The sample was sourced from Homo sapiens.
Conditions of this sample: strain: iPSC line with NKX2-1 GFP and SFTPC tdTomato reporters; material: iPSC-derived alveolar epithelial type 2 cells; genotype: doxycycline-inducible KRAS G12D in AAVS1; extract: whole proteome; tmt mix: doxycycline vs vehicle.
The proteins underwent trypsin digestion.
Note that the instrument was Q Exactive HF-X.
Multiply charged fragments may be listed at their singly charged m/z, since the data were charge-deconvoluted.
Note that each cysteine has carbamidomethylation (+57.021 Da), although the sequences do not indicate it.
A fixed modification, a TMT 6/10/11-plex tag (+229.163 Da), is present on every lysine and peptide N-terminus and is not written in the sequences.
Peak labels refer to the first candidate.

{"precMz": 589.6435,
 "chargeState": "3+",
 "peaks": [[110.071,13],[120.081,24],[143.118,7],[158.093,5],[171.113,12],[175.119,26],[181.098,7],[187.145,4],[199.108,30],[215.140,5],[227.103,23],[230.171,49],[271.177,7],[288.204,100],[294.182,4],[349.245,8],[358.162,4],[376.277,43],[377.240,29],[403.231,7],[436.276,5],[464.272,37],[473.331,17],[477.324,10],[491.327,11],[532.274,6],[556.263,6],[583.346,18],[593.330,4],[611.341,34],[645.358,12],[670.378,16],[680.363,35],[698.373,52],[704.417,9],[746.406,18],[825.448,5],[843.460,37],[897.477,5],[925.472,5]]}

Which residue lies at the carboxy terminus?
It is arginine (R).

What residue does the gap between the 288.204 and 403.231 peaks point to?
A gap of 115.027 fits aspartate (D), residue mass 115.027.

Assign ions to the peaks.
175.12	y1
288.20	y2
403.23	y3
532.27	y4
645.36	y5
746.41	y6
843.46	y7
377.24	b1
464.27	b2
611.34	b3
698.37	b4
158.09	y1-NH3
271.18	y2-NH3
825.45	y7-H2O
593.33	b3-H2O
680.36	b4-H2O
349.25	a1
436.28	a2
583.35	a3
670.38	a4
171.11	PT-CO internal
181.10	PT-H2O internal
187.15	TL-CO internal
199.11	PT internal
215.14	TL internal
227.10	PE internal
358.16	LED internal
556.26	PTLED internal
120.08	immonium F
230.17	whole tag

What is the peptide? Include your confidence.
FSFSPEPTLEDIR
Est. probability: 99%

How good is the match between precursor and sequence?
The calculated m/z is 589.6436, so the error is -0.2 ppm.